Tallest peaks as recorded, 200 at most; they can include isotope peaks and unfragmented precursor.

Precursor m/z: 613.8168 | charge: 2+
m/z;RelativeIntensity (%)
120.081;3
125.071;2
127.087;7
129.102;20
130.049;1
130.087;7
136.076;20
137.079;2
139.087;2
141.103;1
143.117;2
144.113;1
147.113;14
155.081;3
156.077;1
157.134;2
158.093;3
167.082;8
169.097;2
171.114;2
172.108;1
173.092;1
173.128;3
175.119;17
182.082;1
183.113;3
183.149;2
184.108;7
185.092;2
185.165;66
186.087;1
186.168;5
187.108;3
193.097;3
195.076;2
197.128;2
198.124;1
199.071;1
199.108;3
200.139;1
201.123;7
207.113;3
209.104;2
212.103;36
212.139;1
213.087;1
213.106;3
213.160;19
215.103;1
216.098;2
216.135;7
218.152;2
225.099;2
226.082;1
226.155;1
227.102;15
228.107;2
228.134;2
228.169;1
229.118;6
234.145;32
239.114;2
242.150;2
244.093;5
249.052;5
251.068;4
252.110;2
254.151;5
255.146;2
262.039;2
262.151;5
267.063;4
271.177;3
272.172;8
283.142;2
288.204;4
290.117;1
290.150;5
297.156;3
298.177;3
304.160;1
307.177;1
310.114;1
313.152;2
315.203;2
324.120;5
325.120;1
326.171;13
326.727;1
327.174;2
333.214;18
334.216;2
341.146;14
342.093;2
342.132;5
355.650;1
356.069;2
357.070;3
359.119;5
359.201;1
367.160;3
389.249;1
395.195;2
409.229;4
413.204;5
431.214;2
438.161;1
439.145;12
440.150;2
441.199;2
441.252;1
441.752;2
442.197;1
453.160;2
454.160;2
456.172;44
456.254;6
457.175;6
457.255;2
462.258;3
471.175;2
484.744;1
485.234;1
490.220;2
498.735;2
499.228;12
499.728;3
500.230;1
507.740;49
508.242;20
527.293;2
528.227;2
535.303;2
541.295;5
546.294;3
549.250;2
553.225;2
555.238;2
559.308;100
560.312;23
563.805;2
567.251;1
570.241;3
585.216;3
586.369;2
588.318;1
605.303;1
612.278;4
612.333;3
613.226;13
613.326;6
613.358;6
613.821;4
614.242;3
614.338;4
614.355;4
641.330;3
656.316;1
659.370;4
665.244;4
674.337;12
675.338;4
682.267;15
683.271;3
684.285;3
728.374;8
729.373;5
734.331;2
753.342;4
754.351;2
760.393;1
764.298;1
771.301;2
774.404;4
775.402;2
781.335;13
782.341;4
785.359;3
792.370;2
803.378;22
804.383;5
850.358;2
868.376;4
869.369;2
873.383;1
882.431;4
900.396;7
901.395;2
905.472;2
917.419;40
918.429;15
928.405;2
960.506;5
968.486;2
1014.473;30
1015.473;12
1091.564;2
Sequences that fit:
1) IVPNEDPEVSK (very strong, 99%)
Matched intensity: 66%; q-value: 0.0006; Source protein: Dihydrolipoyl dehydrogenase (lpdA2, A0A918QFD5); Residues: 209-219; Protein's organism: Echinicola pacifica; Order not shown by the fragments: I1-V2
Identified fragments: 129.102: y1-H2O, 130.087: y1-NH3, 147.113: y1, 169.097: VS-H2O internal, 184.108: PN-CO internal, 185.092: DP-CO internal, 185.165: a2, 186.168: a2 M+1, 187.108: VS internal, 197.128: VP internal, 199.108: PE-CO internal, 201.123: EV-CO internal, 212.103: PN internal, 213.087: DP internal, 213.106: PN internal M+1, 213.160: b2, 216.098: NE-CO internal, 216.135: y2-H2O, 226.082: NE-H2O internal, 227.102: PE internal, 228.107: PE internal M+1, 229.118: EV internal, 234.145: y2, 244.093: NE internal, 315.203: y3-H2O, 324.120: EDP-H2O internal, 325.120: EDP-H2O internal M+1, 326.171: PEV internal, 327.174: PEV internal M+1, 333.214: y3, 334.216: y3 M+1, 341.146: PNE internal, 342.132: EDP internal, 359.119: NED internal, 413.204: PEVS internal, 441.199: DPEV internal, 456.172: PNED internal, 457.175: PNED internal M+1, 462.258: y4, 471.175: EDPE internal, 498.735: y9-H2O++, 499.228: y9-NH3++, 499.728: y9-NH3++ M+1, 500.230: y9-NH3++ M+2, 507.740: y9++, 508.242: y9++ M+1, 541.295: y5-H2O, 553.225: PNEDP internal, 559.308: y5, 560.312: y5 M+1, 605.303: prec-NH3++, 613.821: prec++, 674.337: y6, 675.338: y6 M+1, 682.267: PNEDPE internal, 683.271: PNEDPE internal M+1, 803.378: y7, 804.383: y7 M+1, 900.396: y8-NH3, 901.395: y8-NH3 M+1, 917.419: y8, 918.429: y8 M+1, 1014.473: y9, 1015.473: y9 M+1

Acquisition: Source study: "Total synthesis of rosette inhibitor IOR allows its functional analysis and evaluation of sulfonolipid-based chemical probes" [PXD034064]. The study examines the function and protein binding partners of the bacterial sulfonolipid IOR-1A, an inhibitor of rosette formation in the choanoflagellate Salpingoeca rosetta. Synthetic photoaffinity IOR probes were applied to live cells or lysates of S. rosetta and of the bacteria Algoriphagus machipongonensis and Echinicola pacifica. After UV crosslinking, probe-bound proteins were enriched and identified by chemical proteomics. The proteins had been digested by trypsin.